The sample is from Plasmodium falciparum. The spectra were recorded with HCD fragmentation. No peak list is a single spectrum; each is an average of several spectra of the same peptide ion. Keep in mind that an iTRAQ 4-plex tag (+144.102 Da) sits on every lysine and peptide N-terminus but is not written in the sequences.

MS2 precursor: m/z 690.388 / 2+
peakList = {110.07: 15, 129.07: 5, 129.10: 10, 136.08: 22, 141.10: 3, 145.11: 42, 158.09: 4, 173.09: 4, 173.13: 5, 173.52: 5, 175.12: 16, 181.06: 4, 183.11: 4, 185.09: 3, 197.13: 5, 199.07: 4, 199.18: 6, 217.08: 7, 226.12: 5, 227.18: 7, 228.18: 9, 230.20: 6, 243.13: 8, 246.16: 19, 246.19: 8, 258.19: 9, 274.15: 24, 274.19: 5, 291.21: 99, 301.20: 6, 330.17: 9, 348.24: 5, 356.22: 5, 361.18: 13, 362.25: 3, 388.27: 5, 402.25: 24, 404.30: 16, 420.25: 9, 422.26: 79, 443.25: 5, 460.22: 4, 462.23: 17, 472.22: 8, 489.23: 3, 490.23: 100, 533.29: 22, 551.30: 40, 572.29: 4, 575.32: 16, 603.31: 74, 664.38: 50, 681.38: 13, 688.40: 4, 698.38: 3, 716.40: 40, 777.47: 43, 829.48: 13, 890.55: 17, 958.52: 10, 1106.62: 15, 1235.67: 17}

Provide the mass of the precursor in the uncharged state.
Taking the proton mass 1.00728 off the m/z and then multiplying by 2 gives 1378.761 Da.

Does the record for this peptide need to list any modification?
None to report.

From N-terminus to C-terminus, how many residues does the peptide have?
Residue count: 9.

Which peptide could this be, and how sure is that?
ESEILLEMK
How sure: high, 99%

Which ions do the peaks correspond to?
b3 at 490.23; y1 at 291.21; y2 at 422.26; b4 at 603.31; y4 at 664.38; y5 at 777.47; intact tag at 145.11; y3 at 551.30; b5 at 716.40; b1 at 274.15; y3-18 at 533.29; a1 at 246.16; y6 at 890.55; a3 at 462.23; a4 at 575.32; y8 at 1106.62; parent-18(2+) at 681.38; b6 at 829.48; b2 at 361.18; b7 at 958.52; internal-SEI at 330.17; b3-18 at 472.22; internal-EI at 243.13; internal-IL at 227.18; internal-SE at 217.08; internal-IL-28 at 199.18; internal-EIL at 356.22; internal-SEIL at 443.25; y1-17 at 274.19; internal-SE-18 at 199.07; a5 at 688.40; b5-18 at 698.38

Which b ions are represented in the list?
b1, b2, b3, b4, b5, b6 and b7.

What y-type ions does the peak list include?
y1, y2, y3, y4, y5, y6 and y8.

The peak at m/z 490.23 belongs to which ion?
m/z: 490.23 | Ion: b3 | Description: the first 3 residues (ESE), charge 1+